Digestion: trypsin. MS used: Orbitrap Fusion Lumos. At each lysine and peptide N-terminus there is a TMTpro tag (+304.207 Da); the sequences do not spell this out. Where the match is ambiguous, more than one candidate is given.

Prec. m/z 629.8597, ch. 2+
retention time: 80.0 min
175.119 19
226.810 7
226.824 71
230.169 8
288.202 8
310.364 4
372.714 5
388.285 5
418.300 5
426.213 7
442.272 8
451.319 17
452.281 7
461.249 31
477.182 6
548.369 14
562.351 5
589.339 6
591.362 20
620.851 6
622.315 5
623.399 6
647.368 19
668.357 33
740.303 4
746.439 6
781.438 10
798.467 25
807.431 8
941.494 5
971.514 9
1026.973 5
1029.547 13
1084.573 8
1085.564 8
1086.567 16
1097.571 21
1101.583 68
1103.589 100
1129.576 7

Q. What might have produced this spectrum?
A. FSELW[Trp->Kynurenin]LR [probable, 90%]

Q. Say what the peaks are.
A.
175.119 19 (y1)
226.810 7 (?)
226.824 71 (?)
230.169 8 (?)
288.202 8 (y2)
310.364 4 (?)
372.714 5 (?)
388.285 5 (?)
418.300 5 (?)
426.213 7 (?)
442.272 8 (?)
451.319 17 (?)
452.281 7 (b1)
461.249 31 (y3-NH3)
477.182 6 (?)
548.369 14 (?)
562.351 5 (?)
589.339 6 (?)
591.362 20 (y4)
620.851 6 (parent-H2O++)
622.315 5 (?)
623.399 6 (?)
647.368 19 (?)
668.357 33 (b3)
740.303 4 (?)
746.439 6 (?)
781.438 10 (b4)
798.467 25 (?)
807.431 8 (y6)
941.494 5 (?)
971.514 9 (b5)
1026.973 5 (?)
1029.547 13 (?)
1084.573 8 (?)
1085.564 8 (?)
1086.567 16 (?)
1097.571 21 (?)
1101.583 68 (?)
1103.589 100 (?)
1129.576 7 (?)

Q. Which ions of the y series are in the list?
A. y1, y2, y4 and y6.

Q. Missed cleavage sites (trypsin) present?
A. Missed sites: 0.

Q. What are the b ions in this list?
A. b1, b3, b4 and b5.

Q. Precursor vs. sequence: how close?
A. The calculated m/z comes out at 629.8594, for an error of +0.5 ppm.